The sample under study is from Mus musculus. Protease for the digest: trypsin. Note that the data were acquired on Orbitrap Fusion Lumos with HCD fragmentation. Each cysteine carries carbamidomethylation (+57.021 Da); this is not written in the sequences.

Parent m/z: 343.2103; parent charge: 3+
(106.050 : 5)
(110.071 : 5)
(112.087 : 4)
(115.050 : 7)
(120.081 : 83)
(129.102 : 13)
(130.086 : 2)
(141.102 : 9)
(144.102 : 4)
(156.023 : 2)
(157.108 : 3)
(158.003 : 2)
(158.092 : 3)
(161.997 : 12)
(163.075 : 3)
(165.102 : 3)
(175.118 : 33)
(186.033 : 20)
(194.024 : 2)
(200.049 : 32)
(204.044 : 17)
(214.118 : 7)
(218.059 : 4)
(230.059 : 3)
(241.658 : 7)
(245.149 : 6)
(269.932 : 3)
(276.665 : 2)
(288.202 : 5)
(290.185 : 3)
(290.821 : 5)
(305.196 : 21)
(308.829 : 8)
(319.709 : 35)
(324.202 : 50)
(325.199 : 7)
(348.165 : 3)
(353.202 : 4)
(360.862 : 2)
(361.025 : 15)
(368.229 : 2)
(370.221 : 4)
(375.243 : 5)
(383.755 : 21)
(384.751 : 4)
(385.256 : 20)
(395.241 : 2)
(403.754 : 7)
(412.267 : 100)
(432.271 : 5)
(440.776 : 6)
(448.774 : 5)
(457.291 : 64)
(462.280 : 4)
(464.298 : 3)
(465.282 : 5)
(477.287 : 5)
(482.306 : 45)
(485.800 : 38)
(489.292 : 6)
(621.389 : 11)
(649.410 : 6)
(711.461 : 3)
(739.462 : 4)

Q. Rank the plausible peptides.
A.
- FK[+114.0429]RPPLR, probability 99%

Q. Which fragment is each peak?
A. 120.081 [F immonium]; 482.306 [y4]; 319.709 [y5^2+]; 175.118 [y1]; 385.256 [y3]; 621.389 [y5-NH3]; 241.658 [y4^2+]; 440.776 [y6^2+]; 288.202 [y2]; 465.282 [y4-NH3]; 112.087 [R-NH3 immonium]; 464.298 [y4-H2O]; 158.092 [y1-NH3]; 157.108 [y1-H2O]; 368.229 [y3-NH3]

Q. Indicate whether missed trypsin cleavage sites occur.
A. No.

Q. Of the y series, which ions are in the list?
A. y1, y2, y3, y4, y5 and y6.